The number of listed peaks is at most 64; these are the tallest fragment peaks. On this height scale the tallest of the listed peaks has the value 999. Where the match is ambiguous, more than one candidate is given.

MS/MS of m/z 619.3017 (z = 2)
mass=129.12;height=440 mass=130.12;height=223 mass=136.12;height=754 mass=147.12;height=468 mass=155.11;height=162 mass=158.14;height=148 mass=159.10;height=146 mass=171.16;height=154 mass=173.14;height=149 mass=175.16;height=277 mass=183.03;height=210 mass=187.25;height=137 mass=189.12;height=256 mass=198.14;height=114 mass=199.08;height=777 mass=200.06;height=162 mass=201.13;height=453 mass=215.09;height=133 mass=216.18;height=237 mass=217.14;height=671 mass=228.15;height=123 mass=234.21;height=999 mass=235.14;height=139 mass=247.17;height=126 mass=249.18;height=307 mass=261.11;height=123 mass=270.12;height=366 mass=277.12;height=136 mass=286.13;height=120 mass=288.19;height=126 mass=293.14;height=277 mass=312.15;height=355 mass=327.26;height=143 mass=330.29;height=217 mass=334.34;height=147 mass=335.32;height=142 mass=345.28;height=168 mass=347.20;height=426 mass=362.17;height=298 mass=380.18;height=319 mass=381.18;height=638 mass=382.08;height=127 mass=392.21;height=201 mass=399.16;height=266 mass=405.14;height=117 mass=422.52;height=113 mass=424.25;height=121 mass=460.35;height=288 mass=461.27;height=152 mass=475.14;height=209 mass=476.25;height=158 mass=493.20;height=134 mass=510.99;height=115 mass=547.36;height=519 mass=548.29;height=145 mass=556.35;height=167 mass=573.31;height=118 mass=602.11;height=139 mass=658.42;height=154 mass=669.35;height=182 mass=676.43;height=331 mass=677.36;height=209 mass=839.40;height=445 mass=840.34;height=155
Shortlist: {"[-17.0265]-QASEYESLISK": "99%"}
Modified residues: ammonia loss on the N-terminus | Elemental formula: C54H84N12O21 | Calculated monoisotopic mass: 1236.5874 Da | Precursor error: +1.2 ppm | Bond coverage: 9 of 10 | Protein: Girdin (Ccdc88a, Q5SNZ0) | Position in protein: 1170-1180 | Residues the ladder does not order: Q1-A2
Assigned peaks: y1-H2O at 129.12, Imm-Y at 136.12, y1 at 147.12, a2 at 155.11, b2 at 183.03, y2-H2O at 216.18, y2-NH3 at 217.14, y2 at 234.21, b3 at 270.12, y3 at 347.20, b4-H2O at 381.18, b4 at 399.16, y4 at 460.35, y5 at 547.36, y5 M+1 at 548.29, y6-H2O at 658.42, y6 at 676.43, y7 at 839.40, y7 M+1 at 840.34

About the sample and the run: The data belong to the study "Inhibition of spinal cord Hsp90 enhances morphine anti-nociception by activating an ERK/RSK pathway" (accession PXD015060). Derived from Mus musculus. Recorded for this sample: material: spinal cord lysate; extract: SDS-PAGE gel slice, in-gel trypsin digest. Instrument | Orbitrap Fusion Lumos. The fragment scans are low resolution (about ±0.5 m/z).